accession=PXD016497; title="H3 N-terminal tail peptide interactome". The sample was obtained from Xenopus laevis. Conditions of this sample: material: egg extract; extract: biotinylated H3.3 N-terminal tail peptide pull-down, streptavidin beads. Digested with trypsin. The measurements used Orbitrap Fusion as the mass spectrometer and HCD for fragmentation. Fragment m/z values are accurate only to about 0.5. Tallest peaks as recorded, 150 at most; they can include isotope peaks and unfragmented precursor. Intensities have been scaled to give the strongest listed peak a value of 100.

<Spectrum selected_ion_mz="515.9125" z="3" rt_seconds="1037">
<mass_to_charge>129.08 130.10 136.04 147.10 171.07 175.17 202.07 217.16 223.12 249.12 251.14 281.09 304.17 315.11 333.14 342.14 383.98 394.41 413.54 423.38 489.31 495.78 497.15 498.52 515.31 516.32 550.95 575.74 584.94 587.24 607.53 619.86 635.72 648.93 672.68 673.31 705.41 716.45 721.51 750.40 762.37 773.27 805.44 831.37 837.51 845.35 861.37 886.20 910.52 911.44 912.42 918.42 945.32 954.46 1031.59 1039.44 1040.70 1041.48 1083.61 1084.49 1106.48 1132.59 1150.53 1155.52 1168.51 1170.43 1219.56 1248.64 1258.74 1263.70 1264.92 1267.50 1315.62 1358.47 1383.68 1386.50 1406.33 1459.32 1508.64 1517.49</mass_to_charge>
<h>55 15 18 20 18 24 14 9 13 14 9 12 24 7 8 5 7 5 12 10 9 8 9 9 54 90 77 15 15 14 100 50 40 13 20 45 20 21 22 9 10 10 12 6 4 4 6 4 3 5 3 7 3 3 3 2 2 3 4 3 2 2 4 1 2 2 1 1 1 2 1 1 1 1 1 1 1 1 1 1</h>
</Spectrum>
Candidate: NSMIGNRWGPEER
Match probability: 99%
Calculated monoisotopic mass: 1544.7154 Da; Precursor error: +0.2 ppm; Explained intensity: 34%; Backbone bonds with an ion: 8 of 12; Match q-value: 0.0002; Taxon: Xenopus laevis; Precursor neutral mass: 1544.716 Da
Fragment matches: 175.17 -> y1, 304.17 -> y2, 217.16 -> y3++, 587.24 -> y5, 550.95 -> y9++, 607.53 -> y10++, 673.31 -> y11++, 716.45 -> y12++, 202.07 -> b2, 333.14 -> b3, 911.44 -> y7-H2O, 315.11 -> b3-H2O, 773.27 -> y6 or b7, 912.42 -> y7-H2O isotope